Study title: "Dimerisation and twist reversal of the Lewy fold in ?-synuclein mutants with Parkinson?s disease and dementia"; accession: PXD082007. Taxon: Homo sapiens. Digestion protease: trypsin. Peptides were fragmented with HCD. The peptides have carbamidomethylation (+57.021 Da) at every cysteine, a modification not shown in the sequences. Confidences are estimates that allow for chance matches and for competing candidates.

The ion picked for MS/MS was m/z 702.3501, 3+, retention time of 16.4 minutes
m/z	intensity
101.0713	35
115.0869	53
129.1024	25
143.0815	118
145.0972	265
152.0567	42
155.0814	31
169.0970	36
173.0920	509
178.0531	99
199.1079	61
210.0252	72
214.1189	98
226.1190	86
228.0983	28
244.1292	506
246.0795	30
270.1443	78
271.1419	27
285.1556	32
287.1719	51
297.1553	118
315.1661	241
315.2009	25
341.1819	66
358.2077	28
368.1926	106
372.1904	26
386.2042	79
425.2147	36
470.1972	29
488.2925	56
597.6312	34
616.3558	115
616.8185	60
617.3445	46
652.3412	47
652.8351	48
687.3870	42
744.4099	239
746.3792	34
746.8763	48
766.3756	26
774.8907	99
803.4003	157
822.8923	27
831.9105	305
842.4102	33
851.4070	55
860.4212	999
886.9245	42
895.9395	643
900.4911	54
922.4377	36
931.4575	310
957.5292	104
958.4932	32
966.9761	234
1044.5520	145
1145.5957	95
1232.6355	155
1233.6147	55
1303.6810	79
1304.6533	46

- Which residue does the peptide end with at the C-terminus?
  Lysine (K)

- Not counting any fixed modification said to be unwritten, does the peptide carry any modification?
  Nope.

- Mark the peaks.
  488.2925 → y5
616.3558 → y7 +GA
687.3870 → y8 +A
744.4099 → y9 +G
900.4911 → y11 +GV
957.5292 → y12 +G
1044.5520 → y13 +S
1145.5957 → y14 +T
1232.6355 → y15 +S
616.8185 → y15++
1303.6810 → y16 +A
652.3412 → y16++
746.3792 → y18++ +ST
774.8907 → y19++ +G
803.4003 → y20++ +G
831.9105 → y21++ +G
860.4212 → y22++ +G
895.9395 → y23++ +A
931.4575 → y24++ +A
966.9761 → y25++ +A
173.0920 → b2 +TA
244.1292 → b3 +A
315.1661 → b4 +A
386.2042 → b5 +A
129.1024 → y1-H2O
766.3756 → y19-NH3++
851.4070 → y22-H2O++
886.9245 → y23-H2O++
155.0814 → b2-H2O
226.1190 → b3-H2O
297.1553 → b4-H2O
368.1926 → b5-H2O
425.2147 → b6-H2O
145.0972 → a2
287.1719 → a4
358.2077 → a5
115.0869 → int(AA-CO)
143.0815 → int(AA)
214.1189 → int(AAA)
271.1419 → int(AAAG)
285.1556 → int(AAAA)
746.8763 → y18++ isotope

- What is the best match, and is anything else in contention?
  1. TAAAAGGGGSTASTSGGVGAGAGARGK (confidence 99%)

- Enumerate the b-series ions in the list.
  b2, b3, b4 and b5.